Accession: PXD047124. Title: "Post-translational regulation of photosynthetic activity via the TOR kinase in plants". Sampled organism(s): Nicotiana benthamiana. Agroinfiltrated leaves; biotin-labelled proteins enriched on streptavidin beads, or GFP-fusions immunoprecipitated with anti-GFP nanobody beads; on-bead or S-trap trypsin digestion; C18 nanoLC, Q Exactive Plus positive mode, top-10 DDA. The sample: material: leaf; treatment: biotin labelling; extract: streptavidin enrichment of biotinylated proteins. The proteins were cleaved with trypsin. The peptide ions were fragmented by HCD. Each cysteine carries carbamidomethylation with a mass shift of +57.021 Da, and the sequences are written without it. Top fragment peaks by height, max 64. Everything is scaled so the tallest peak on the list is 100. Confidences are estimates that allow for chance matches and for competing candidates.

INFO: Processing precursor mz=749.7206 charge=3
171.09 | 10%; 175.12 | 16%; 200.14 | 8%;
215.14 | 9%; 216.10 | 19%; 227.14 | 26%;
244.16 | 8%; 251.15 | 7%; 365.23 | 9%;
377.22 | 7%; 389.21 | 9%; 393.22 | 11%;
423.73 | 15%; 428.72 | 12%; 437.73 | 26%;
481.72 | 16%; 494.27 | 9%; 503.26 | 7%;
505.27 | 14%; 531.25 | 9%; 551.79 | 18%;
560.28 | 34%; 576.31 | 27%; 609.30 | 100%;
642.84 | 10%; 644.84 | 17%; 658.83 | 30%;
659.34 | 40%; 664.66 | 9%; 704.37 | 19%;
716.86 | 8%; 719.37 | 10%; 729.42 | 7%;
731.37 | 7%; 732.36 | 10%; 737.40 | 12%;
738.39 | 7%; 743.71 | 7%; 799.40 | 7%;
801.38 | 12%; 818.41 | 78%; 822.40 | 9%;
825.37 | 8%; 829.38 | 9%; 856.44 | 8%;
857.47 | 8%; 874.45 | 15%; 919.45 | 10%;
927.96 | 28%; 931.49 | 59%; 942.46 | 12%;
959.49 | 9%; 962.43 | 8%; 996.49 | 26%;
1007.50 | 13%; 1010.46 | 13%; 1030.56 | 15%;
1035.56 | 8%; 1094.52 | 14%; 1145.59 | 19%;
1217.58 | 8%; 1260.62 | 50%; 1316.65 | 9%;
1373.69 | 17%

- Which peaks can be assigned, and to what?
  175.12,y1 +R
377.22,y3 +TT
505.27,y4 +Q
576.31,y5 +A
704.37,y6 +Q
818.41,y7 +N
931.49,y8 +I
1030.56,y9 +V
1145.59,y10 +D
1260.62,y11 +D
1373.69,y12 +I
799.40,y14^2+ +SH
927.96,y17^2+ +GSI
996.49,y18^2+ +H
664.66,y18^3+
393.22,b4
737.40,b8
874.45,b9 +H
437.73,b9^2+
494.27,b10^2+ +I
551.79,b11^2+ +D
1217.58,b12 +D
609.30,b12^2+
1316.65,b13 +V
658.83,b13^2+
801.38,y7-NH3
919.45,y17-NH3^2+
719.37,b8-H2O
856.44,b9-H2O
428.72,b9-H2O^2+
743.71,prec-H2O^3+
251.15,int. IH
659.34,b13^2+ isotope

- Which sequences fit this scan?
  1) AAIHGSISHIDDVINQAQTTR: 99%